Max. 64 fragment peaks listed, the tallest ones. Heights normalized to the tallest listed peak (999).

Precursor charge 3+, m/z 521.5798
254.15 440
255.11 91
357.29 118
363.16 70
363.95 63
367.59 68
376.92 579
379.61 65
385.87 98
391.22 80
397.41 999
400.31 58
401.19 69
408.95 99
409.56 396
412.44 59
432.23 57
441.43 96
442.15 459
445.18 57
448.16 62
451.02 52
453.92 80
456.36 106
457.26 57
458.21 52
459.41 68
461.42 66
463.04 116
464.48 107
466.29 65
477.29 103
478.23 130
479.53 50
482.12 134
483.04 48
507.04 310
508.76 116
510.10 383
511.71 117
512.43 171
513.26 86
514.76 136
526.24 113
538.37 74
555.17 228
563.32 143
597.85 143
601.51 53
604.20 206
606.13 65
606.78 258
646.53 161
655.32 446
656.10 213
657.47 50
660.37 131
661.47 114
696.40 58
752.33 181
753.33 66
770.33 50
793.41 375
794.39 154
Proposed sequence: RPHT(+79.97)PTPGIYMGR - 0.80 or RPHTPT(+79.97)PGIYMGR - 0.10
Taxon: Mus musculus
Neutral mass: 1561.718 Da
Marked peaks under the best match: y4 at 526.24; y6 at 696.40; y7 at 793.41; y7 2+ at 397.41; y11 2+ at 655.32; b2 at 254.15; b3 at 391.22; b6 at 770.33; b6 2+ at 385.87; b8 2+ at 463.04; b4-NH3 at 555.17; b6-H2O at 752.33; b6-H2O 2+ at 376.92; y7 iso1 at 794.39

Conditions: The biological material was derived from Mus musculus. The sample: strain: JAWS II; extract: TiO2 phosphopeptide enrichment. The measurements were made on LTQ Orbitrap Elite. The fragment scans are low resolution (about ±0.5 m/z).